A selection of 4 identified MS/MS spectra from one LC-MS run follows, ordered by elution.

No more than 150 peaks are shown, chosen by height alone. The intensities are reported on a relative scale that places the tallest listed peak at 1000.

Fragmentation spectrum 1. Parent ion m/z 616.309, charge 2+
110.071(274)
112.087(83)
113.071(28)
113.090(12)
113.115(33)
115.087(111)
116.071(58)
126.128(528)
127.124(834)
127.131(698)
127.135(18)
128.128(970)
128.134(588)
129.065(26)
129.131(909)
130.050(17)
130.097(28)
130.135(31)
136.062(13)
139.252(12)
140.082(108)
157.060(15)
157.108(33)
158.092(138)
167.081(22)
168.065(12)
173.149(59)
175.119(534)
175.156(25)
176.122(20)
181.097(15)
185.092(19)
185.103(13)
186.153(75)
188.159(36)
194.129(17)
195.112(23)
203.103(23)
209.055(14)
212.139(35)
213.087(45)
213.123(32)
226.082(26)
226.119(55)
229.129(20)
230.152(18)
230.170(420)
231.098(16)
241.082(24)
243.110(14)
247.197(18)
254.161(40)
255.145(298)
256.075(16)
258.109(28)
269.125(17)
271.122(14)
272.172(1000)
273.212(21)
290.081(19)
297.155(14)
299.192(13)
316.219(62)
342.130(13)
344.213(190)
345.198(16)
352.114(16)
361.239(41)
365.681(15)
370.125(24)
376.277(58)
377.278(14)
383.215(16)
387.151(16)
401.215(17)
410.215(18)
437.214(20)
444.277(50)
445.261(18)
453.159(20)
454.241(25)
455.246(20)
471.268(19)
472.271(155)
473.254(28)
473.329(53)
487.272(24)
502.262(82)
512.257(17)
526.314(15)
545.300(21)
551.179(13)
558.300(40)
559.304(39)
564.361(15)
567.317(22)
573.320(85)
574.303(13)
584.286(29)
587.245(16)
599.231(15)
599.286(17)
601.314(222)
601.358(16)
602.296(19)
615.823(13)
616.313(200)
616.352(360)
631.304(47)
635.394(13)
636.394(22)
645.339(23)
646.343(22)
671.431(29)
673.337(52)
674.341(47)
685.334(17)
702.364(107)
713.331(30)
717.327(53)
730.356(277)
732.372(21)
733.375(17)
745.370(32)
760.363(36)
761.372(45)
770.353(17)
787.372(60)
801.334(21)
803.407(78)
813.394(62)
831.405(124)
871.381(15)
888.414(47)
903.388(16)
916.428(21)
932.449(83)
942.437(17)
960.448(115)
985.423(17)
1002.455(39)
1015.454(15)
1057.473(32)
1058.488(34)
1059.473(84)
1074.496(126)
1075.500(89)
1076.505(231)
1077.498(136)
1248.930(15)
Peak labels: 175.119 y1 | 272.172 y2 | 401.215 y3 | 502.262 y4 | 631.304 y5 | 344.213 b1 | 472.271 b2 | 601.314 b3 | 730.356 b4 | 831.405 b5 | 960.448 b6 | 157.108 y1-H2O | 158.092 y1-NH3 | 254.161 y2-H2O | 255.145 y2-NH3 | 871.381 y7-NH3 | 584.286 b3-NH3 | 713.331 b4-NH3 | 813.394 b5-H2O | 942.437 b6-H2O | 316.219 a1 | 444.277 a2 | 573.320 a3 | 702.364 a4 | 803.407 a5 | 932.449 a6 | 616.313 p^2 | 203.103 ET-CO internal | 213.087 ET-H2O internal | 231.098 ET internal | 258.109 QE internal | 387.151 QEE internal | 112.087 R-NH3 immonium | 230.170 whole tag | 126.128 reporter ion | 127.124 reporter ion | 127.131 reporter ion | 127.135 reporter ion | 128.128 reporter ion | 128.134 reporter ion | 129.131 reporter ion | 130.135 reporter ion | 113.090 R-NH3 immonium 13C | 176.122 y1 13C
Match: (tmt)-NQEETEPR (prob. 0.99)
Mods: a TMT 6/10/11-plex tag on the N-terminus
Formula: C47[13C]4H83N14[15N]O20
Bond coverage: 7 of 7
Residues whose order the peaks leave open: none

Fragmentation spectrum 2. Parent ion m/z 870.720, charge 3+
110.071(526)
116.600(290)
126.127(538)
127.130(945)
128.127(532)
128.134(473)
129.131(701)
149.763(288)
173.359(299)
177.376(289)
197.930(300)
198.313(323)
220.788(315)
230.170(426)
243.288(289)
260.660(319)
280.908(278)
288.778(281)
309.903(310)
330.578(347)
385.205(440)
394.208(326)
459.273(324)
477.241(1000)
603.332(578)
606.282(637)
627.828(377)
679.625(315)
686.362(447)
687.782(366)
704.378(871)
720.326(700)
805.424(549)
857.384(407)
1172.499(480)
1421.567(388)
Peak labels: 477.241 y5 | 606.282 y6 | 720.326 y7 | 857.384 y8 | 1172.499 y12 | 687.782 y14^2 | 459.273 b3 | 603.332 b5 | 704.378 b6 | 805.424 b7 | 686.362 b6-H2O | 110.071 H immonium | 230.170 whole tag | 126.127 reporter ion | 127.130 reporter ion | 128.127 reporter ion | 128.134 reporter ion | 129.131 reporter ion
Match: (tmt)-AASSGTTASEGSSDGSGNHNEGSTGR (prob. 0.90)
Mods: a TMT 6/10/11-plex tag on the N-terminus
Formula: C96[13C]4H161N34[15N]O47
Bond coverage: 10 of 25
Residues whose order the peaks leave open: A1-S3, S4-G5, A8-S12, S13-D14, G15-N18, G22-R26

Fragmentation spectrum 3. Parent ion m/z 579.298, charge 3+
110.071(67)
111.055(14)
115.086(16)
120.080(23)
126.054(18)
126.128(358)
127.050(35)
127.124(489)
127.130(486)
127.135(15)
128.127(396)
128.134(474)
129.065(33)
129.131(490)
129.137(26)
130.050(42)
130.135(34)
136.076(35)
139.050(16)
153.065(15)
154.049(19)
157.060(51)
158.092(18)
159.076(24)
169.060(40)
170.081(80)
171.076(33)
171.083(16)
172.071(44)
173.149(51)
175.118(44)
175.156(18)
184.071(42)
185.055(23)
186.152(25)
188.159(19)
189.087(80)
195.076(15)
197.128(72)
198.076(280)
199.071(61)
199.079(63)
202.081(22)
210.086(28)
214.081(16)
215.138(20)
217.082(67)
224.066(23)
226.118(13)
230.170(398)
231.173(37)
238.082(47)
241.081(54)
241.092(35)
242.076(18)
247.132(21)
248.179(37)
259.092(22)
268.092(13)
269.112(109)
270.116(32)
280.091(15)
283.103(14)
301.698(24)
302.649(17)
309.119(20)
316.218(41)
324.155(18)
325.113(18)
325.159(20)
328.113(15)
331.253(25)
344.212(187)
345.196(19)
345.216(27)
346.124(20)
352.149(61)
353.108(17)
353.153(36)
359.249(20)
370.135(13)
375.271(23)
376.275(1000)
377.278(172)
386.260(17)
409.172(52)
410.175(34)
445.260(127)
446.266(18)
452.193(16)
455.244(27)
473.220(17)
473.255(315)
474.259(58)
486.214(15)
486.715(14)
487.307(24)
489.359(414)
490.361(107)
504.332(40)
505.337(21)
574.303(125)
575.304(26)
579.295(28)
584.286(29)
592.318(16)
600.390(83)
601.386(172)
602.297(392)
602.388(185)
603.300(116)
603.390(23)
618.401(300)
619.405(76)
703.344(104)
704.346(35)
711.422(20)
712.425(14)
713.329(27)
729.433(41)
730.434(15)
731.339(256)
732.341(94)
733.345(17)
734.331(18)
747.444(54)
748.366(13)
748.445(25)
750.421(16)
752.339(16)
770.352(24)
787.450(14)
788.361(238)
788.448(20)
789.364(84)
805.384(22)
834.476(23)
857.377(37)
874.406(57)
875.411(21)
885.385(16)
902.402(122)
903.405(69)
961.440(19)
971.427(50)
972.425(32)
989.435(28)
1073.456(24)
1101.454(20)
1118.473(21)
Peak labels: 376.275 y1 | 489.359 y2 | 618.401 y3 | 747.444 y4 | 834.476 y5 | 344.212 b1 | 473.255 b2 | 602.297 b3 | 731.339 b4 | 788.361 b5 | 902.402 b6 | 989.435 b7 | 1118.473 b8 | 359.249 y1-NH3 | 600.390 y3-H2O | 729.433 y4-H2O | 455.244 b2-H2O | 584.286 b3-H2O | 713.329 b4-H2O | 770.352 b5-H2O | 885.385 b6-NH3 | 971.427 b7-H2O | 1101.454 b8-NH3 | 316.218 a1 | 445.260 a2 | 574.303 a3 | 703.344 a4 | 874.406 a6 | 961.440 a7 | 579.295 p^3 | 172.071 GN internal | 184.071 NS-H2O internal | 189.087 SE-CO internal | 199.071 SE-H2O internal | 202.081 NS internal | 217.082 SE internal | 241.081 EE-H2O internal | 259.092 EE internal | 328.113 SEE-H2O internal | 346.124 SEE internal | 230.170 whole tag | 126.128 reporter ion | 127.124 reporter ion | 127.130 reporter ion | 127.135 reporter ion | 128.127 reporter ion | 128.134 reporter ion | 129.131 reporter ion | 129.137 reporter ion | 130.135 reporter ion | 231.173 whole tag 13C | 345.216 b1 13C | 377.278 y1 13C | 446.266 a2 13C | 474.259 b2 13C | 490.361 y2 13C | 575.304 a3 13C | 603.300 b3 13C | 619.405 y3 13C | 704.346 a4 13C | 730.434 y4-H2O 13C | 732.341 b4 13C | 733.345 b4 13C2 | 748.445 y4 13C | 789.364 b5 13C | 875.411 a6 13C | 903.405 b6 13C | 972.425 b7-H2O 13C
Match: (tmt)-NEEEGNSEEIK(tmt) (prob. 0.99)
Mods: a TMT 6/10/11-plex tag on the N-terminus and a TMT 6/10/11-plex tag on K11
Formula: C66[13C]8H120N16[15N]2O29
Bond coverage: 10 of 10
Residues whose order the peaks leave open: none

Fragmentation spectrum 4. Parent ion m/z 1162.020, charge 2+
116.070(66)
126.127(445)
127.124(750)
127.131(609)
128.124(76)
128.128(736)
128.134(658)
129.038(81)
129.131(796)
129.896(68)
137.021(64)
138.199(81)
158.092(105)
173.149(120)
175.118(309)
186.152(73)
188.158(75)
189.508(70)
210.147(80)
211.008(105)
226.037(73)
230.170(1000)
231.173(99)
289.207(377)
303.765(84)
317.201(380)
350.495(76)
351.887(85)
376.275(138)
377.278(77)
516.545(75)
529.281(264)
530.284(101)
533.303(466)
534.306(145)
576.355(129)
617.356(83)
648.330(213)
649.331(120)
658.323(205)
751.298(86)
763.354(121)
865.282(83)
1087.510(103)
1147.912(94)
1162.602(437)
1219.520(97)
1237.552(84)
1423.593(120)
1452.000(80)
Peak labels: 175.118 y1 | 533.303 y5 | 648.330 y6 | 763.354 y7 | 317.201 b1 | 529.281 b3 | 658.323 b4 | 1087.510 b9 | 158.092 y1-NH3 | 289.207 a1 | 230.170 whole tag | 126.127 reporter ion | 127.124 reporter ion | 127.131 reporter ion | 128.124 reporter ion | 128.128 reporter ion | 128.134 reporter ion | 129.131 reporter ion | 231.173 whole tag 13C | 530.284 b3 13C | 534.306 y5 13C | 649.331 y6 13C
Match: (tmt)-SPDEATAADQESEDDLSASR (prob. 0.90)
Mods: a TMT 6/10/11-plex tag on the N-terminus
Formula: C89[13C]4H148N25[15N]O43
Bond coverage: 8 of 19
Residues whose order the peaks leave open: P2-D3, A5-D9, Q10-E13, L16-S19

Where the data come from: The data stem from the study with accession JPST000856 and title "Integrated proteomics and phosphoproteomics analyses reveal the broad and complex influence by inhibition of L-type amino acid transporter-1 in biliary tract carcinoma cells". The material is from Homo sapiens. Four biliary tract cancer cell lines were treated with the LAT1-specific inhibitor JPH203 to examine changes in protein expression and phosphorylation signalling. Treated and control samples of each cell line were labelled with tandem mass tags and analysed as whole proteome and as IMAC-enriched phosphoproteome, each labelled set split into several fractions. Sample details: strain: KKU-055; material: biliary tract cancer cells; extract: whole proteome. enzyme=trypsin. Analysis was carried out on Q Exactive.